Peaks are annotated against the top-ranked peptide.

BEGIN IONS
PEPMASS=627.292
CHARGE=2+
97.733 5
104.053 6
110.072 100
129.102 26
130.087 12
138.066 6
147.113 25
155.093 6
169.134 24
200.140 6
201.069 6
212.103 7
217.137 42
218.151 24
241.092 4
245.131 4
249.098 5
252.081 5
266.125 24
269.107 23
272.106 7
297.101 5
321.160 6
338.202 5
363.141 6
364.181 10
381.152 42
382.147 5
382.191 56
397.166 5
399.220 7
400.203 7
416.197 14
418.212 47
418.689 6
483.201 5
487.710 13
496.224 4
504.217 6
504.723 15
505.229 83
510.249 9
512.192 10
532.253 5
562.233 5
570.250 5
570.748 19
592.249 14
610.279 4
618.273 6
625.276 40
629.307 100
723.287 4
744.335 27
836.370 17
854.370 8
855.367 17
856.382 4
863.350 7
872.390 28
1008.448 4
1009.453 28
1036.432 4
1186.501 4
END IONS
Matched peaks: 104.053: imm. M | 110.072: imm. H | 129.102: y1-H2O | 130.087: y1-NH3 | 147.113: y1 | 200.140: y2-H2O | 201.069: int PC | 212.103: int PN | 217.137: a2 | 218.151: y2 | 245.131: b2 | 266.125: int HQ | 269.107: int MH | 272.106: int PCA | 321.160: y3 | 364.181: b3-H2O | 381.152: int HQD | 382.191: b3 | 397.166: int MHQ | 400.203: y4-H2O | 418.212: y4 | 418.689: b7 2+ | 483.201: int PNPCA | 496.224: y9-H2O 2+ | 505.229: y9 2+ | 510.249: b4 | 512.192: int MHQD | 532.253: y5 | 562.233: y10-NH3 2+ | 570.748: y10 2+ | 625.276: b5 | 629.307: y6 | 744.335: y7 | 836.370: b7 | 855.367: y8-NH3 | 872.390: y8 | 1009.453: y9 | 1036.432: b9
Top candidate: IMHQDPNPCAK (0.99)
Mods: none; Chemical formula: C52H84N16O16S2; Theoretical neutral mass: 1252.5693 Da; Intensity explained: 82%; Backbone bonds with an ion: 10 of 10

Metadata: Organism of origin: Arabidopsis thaliana. The protease used was trypsin.